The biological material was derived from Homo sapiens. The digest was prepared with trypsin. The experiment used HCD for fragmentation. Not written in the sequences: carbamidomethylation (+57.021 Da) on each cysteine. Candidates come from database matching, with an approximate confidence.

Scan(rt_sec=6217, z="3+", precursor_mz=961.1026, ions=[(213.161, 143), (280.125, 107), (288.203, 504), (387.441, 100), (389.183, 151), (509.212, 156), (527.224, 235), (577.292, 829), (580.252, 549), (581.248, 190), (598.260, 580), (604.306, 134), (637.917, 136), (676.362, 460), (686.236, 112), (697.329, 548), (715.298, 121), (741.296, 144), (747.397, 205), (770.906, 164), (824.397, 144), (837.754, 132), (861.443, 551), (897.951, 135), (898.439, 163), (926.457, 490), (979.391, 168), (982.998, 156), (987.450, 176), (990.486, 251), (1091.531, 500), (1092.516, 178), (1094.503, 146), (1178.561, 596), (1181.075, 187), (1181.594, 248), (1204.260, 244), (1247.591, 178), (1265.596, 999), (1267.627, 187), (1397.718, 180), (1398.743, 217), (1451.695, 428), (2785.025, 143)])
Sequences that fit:
1) MDLDNNFYSTEVSVSSTENAVSSDLR as its M+1 isotope	90%
Mods: none
Monoisotopic mass: 2879.2767 Da
Bond coverage: 10 of 25
Protein match: Zinc finger and BTB domain-containing protein 38 (ZBTB38, Q8NAP3)
Protein positions: 662-687
Organism: Homo sapiens
Neutral mass: 2880.286 Da (M+1 peak)
Peak assignments:
288.203: y(2)
577.292: y(5)
676.362: y(6)
747.397: y(7)
861.443: y(8)
990.486: y(9)
1091.531: y(10)
1178.561: y(11)
1247.591: y(12)-18
1265.596: y(12)
1451.695: y(14)